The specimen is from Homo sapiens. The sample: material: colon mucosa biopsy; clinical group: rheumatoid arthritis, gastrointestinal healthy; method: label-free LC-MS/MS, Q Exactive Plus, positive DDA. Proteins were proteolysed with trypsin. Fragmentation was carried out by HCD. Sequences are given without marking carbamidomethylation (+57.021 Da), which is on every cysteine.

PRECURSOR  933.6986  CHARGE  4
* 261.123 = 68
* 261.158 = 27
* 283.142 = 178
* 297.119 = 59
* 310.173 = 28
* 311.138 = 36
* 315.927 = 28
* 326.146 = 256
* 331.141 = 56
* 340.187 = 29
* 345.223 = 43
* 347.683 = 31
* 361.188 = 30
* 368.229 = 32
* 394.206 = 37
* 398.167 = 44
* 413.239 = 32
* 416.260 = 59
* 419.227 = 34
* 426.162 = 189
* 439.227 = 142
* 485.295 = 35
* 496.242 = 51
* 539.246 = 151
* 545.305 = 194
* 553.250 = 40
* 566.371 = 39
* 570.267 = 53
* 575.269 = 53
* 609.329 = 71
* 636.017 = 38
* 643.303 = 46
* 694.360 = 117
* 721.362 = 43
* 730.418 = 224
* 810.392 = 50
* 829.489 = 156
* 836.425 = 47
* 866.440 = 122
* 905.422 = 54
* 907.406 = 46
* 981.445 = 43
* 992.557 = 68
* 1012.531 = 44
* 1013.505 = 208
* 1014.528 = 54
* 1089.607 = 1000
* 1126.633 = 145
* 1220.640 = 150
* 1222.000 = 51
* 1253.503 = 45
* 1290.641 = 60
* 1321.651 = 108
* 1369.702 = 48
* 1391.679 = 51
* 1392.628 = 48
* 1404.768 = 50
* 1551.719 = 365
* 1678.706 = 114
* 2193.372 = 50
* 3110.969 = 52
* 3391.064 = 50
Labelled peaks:
261.123  internal PY
283.142  a2
311.138  b2
326.146  internal PNN
331.141  internal GCI
345.223  y3
398.167  a3
416.260  y4
426.162  b3
439.227  internal IPNN
545.305  y10²⁺
570.267  internal PNNLM
730.418  y7
829.489  y8
992.557  y9
1089.607  y10
1220.640  y11
Putative IDs:
#1 YFN[Deamidated]PTGAHASGCIGEDPQGIPNNLMPYVSQVAIGR: 50%
#2 YFNPTGAHASGCIGEDPQGIPNNLMPYVSQVAIGR selected as M+1: 30%
Deamidation and a 13C precursor both add about 1 Da.
Observed mass: 3730.765 Da